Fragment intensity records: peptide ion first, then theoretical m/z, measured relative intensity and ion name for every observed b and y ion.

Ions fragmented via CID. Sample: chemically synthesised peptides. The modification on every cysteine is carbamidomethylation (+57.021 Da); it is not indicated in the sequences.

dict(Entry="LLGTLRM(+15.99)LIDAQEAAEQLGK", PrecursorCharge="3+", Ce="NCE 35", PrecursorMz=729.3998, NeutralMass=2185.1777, mz_values=[204.134,227.175,284.197,317.218,323.182,358.701,385.245,401.236,423.222,445.277,457.778,487.251,498.329,514.320,522.770,571.834,574.320,580.283,607.352,636.825,645.357,654.430,671.382,693.367,716.394,735.903,771.421,801.465,806.940,845.436,871.461,901.477,914.549,935.491,952.001,973.495,980.512,992.033,1020.543,1027.633,1037.054,1044.532,1142.660,1159.559,1213.697,1272.643,1341.756], intensity_values=[1.0,3.0,1.0,13.0,1.0,2.0,2.0,3.0,2.0,20.0,7.0,7.0,7.0,21.0,6.0,25.0,39.0,4.0,27.0,6.0,58.0,5.0,65.0,10.0,87.0,10.0,52.0,5.0,31.0,60.0,29.0,6.0,11.0,47.0,3.0,28.0,44.0,100.0,33.0,23.0,4.0,12.0,19.0,19.0,9.0,3.0,2.0], label=["y2","b2","b3","y3","y6^2+","y7^2+","b4","b7^2+","y8^2+","y4","b8^2+","y9^2+","b5","b9^2+","y10^2+","b10^2+","y5","y11^2+","b11^2+","y12^2+","y6","b6","b12^2+","y13^2+","y7","b13^2+","b14^2+","b7","b15^2+","y8","b16^2+","y16^2+","b8","b17^2+","y17^2+","y9","y18^2+","b18^2+","b19^2+","b9","y19^2+","y10","b10","y11","b11","y12","b12"])

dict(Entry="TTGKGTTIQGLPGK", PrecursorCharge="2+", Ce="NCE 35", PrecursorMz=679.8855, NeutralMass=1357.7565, mz_values=[204.134,301.187,388.219,414.271,445.241,471.293,546.288,550.327,578.838,599.351,606.833,629.362,647.336,712.435,760.420,813.483,888.479,914.531,945.500,971.552,1058.584,1099.647,1155.637,1156.668,1212.658], intensity_values=[4.0,83.0,6.0,4.0,4.0,19.0,5.0,15.0,41.0,13.0,2.0,12.0,10.0,8.0,10.0,15.0,10.0,12.0,6.0,71.0,100.0,2.0,2.0,7.0,2.0], label=["y2","y3","b4","y4","b5","y5","b6","y11^2+","y12^2+","y6","b13^2+","y13^2+","b7","y7","b8","y8","b9","y9","b10","y10","b11","y11","b12","y12","b13"])

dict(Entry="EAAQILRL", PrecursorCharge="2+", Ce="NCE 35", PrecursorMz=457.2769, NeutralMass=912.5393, mz_values=[132.102,201.087,272.124,288.203,321.719,357.237,391.730,392.756,400.183,401.287,513.267,514.371,626.351,642.430,713.467,782.452,784.504], intensity_values=[8.1,13.1,4.0,81.8,11.1,15.1,86.9,3.0,10.1,100.0,10.1,81.8,9.1,11.1,12.1,68.7,2.0], label=["y1","b2","b3","y2","y5^2+","y6^2+","b7^2+","y7^2+","b4","y3","b5","y4","b6","y5","y6","b7","y7"])